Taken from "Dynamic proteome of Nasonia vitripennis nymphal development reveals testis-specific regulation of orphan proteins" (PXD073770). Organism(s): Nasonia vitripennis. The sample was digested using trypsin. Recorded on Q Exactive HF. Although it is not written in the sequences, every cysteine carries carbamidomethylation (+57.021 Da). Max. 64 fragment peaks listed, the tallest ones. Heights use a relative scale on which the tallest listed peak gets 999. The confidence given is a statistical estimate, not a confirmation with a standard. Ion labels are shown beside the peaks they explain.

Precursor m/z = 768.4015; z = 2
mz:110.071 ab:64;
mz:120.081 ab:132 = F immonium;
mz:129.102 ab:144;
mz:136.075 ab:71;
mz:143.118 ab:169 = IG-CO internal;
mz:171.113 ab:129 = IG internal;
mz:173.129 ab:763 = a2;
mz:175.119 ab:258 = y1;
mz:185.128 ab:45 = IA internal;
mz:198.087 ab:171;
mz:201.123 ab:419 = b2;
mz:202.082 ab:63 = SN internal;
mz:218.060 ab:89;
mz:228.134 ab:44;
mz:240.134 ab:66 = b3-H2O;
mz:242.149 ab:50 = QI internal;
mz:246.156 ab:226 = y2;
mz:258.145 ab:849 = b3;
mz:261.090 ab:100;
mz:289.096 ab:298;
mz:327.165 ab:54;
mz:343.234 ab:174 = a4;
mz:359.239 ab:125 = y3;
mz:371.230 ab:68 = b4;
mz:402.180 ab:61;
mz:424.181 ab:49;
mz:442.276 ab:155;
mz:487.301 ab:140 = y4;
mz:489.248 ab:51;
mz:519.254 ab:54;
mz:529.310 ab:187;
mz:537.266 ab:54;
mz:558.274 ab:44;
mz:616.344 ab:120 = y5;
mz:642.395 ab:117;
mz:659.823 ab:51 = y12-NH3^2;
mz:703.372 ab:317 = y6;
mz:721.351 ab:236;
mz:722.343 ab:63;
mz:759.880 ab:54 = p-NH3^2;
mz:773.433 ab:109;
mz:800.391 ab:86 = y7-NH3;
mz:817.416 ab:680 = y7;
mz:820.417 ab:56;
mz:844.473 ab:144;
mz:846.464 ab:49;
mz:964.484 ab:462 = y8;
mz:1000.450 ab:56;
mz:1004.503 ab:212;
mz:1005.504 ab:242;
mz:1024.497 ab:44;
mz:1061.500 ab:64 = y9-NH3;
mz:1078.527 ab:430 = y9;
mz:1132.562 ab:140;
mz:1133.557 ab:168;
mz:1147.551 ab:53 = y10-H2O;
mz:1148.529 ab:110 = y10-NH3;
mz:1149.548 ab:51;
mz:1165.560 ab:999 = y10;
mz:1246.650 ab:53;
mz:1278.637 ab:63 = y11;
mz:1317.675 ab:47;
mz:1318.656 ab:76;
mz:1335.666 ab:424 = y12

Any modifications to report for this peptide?
No.

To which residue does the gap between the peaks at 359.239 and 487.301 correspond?
With a residue mass of 128.059, glutamine (Q) matches the gap of 128.062.

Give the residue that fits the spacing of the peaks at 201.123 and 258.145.
Measured gap 57.022 versus residue mass 57.021: a match to glycine (G).

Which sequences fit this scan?
SIGLSNFNSEQIAR [highly likely]
Further peaks fit a co-eluting peptide: GCALQCAMLSPAVR (2+), giving 218.060 -> b2; 289.096 -> b3; 402.180 -> b4; 442.276 -> y4; 529.310 -> y5; 642.395 -> y6; 773.433 -> y7; 844.473 -> y8; 1004.503 -> y9; 1132.562 -> y10